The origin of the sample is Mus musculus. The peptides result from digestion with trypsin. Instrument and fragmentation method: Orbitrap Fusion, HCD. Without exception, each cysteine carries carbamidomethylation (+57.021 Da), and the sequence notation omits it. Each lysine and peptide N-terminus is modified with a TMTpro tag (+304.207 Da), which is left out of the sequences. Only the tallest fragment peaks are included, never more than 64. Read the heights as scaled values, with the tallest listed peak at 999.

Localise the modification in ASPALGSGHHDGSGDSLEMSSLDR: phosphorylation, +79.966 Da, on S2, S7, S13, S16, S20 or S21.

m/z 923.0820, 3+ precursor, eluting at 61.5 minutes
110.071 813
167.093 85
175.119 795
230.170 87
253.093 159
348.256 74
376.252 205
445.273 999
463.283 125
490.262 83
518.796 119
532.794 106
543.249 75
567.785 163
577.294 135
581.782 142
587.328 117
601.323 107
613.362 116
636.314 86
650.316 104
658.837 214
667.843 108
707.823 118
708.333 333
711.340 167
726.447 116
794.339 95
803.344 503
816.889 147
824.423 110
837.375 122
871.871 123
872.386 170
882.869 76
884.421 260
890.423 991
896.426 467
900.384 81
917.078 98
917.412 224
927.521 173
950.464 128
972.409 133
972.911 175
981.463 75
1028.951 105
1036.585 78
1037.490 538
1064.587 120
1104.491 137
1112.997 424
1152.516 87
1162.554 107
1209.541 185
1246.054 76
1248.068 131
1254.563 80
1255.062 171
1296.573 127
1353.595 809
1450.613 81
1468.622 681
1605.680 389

The modification is on S2: AS(ph)PALGSGHHDGSGDSLEMSSLDR. b4 at 711.340, y19++ at 972.409 and y22++ at 1112.997 will fit S2 but will not fit S7. The site that agrees with y15++ at 803.344, y13 at 1353.595 and y14 at 1468.622 is S2 and not S13. Evidence: y9 at 1037.490, y13 at 1353.595 and y14 at 1468.622. Fits S2. Does not fit S16.

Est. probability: 99%
Peak labels:
| m/z | ion |
|---|---|
| 175.119 | y1 |
| 490.262 | y4 |
| 577.294 | y5 |
| 708.333 | y6 |
| 837.375 | y7 |
| 950.464 | y8 |
| 1037.490 | y9 |
| 1152.516 | y10 |
| 1209.541 | y11 |
| 1296.573 | y12 |
| 1353.595 | y13 |
| 1468.622 | y14 |
| 1605.680 | y15 |
| 803.344 | y15++ |
| 871.871 | y16++ |
| 900.384 | y17++ |
| 972.409 | y19++ |
| 1028.951 | y20++ |
| 1112.997 | y22++ |
| 376.252 | b1 |
| 543.249 | b2 |
| 711.340 | b4 |
| 824.423 | b5 |
| 1162.554 | b9 |
| 581.782 | b9++ |
| 650.316 | b10++ |
| 707.823 | b11++ |
| 1450.613 | y14-H2O |
| 794.339 | y15-H2O++ |
| 1104.491 | y22-NH3++ |
| 445.273 | b2-H3PO4 |
| 613.362 | b4-H3PO4 |
| 726.447 | b5-H3PO4 |
| 927.521 | b8-H3PO4 |
| 1064.587 | b9-H3PO4 |
| 532.794 | b9-H3PO4++ |
| 601.323 | b10-H3PO4++ |
| 658.837 | b11-H3PO4++ |
| 816.889 | b15-H3PO4++ |
| 981.463 | b18-H3PO4++ |
| 1248.068 | b23-H3PO4++ |
| 348.256 | a1 |
| 890.423 | prec-H3PO4+++ |
| 917.078 | prec-H2O+++ |
| 917.412 | prec-NH3+++ |
| 253.093 | int HD |
| 110.071 | imm. H |
| 972.911 | y19++ M+1 |